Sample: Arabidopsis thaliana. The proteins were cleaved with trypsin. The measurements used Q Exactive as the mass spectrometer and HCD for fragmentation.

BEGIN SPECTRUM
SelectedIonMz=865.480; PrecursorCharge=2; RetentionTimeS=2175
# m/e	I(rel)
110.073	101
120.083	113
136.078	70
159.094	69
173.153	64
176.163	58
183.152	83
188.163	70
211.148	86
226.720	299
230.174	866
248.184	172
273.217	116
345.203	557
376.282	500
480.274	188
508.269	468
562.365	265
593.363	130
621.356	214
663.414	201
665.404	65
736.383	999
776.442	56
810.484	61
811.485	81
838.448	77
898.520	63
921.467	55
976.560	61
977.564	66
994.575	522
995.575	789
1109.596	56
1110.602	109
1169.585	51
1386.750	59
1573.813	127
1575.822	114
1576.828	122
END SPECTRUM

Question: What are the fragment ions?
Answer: 376.28 y1 +K(tmt), 562.37 y2 +W, 663.41 y3 +T, 810.48 y4 +F, 994.58 y6 +PS, 1109.60 y7 +D, 345.20 b1 +(tmt)-D, 508.27 b2 +Y, 621.36 b3 +I, 736.38 b4 +D, 976.56 y6-18, 480.27 a2, 593.36 a3, 120.08 F immonium, 136.08 Y immonium, 159.09 W immonium, 230.17 tag ion, 977.56 y6-18 13C

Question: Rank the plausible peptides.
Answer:
- (tmt)-DYIDPSFTWK(tmt)	0.99

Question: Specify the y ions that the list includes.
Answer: y1, y2, y3, y4, y6 and y7.